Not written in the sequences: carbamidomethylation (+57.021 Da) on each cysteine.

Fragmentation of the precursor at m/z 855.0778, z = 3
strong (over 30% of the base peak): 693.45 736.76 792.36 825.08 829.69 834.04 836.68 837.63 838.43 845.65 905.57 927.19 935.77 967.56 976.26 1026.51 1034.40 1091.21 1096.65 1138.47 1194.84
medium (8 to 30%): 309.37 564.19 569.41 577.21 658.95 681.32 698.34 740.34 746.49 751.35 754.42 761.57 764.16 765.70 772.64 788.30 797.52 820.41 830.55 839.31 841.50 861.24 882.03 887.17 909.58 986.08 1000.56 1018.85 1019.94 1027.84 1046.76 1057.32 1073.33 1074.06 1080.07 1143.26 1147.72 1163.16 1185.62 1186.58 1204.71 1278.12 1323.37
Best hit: MNKCDLVDDPDLLELVEM(+15.99)EIR [toss-up]; else MNKCDLVDDPDLIELVEM(+15.99)EIR [toss-up]
The sequence fits with Ile and with Leu.
Precursor neutral mass: 2562.212 Da
Identified fragments (best match):
- y4, 564.19
- y5, 693.45
- y12^2+, 736.76
- b13^2+, 765.70
- y6, 792.36
- b14^2+, 829.69
- b7, 861.24
- y7, 905.57
- b16^2+, 935.77
- b8, 976.26
- b17^2+, 1000.56
- y8, 1034.40
- b9-18, 1073.33
- b18^2+, 1074.06
- b9, 1091.21
- b19^2+, 1138.47
- y9, 1147.72
- b20^2+, 1194.84

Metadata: Taxonomy: Akkermansia muciniphila ATCC BAA-835. The study asks whether Akkermansia muciniphila can grow on human milk and degrade human milk oligosaccharides using its mucin-degrading enzymes. Label-free proteomics compared cells grown in basal medium with purified mucin (15 h) against cells grown with 10% human milk (48 h), with 4 biological replicates each and each gel lane cut into three slices. The sample: strain: Muc T (ATCC BAA-835); material: cells; genotype: wild type; medium: basal medium with 0.5% purified mucin; time: 15 h. Proteins were digested with trypsin. Recorded with CID fragmentation (instrument: LTQ Orbitrap). The fragment scans are low resolution (about ±0.5 m/z).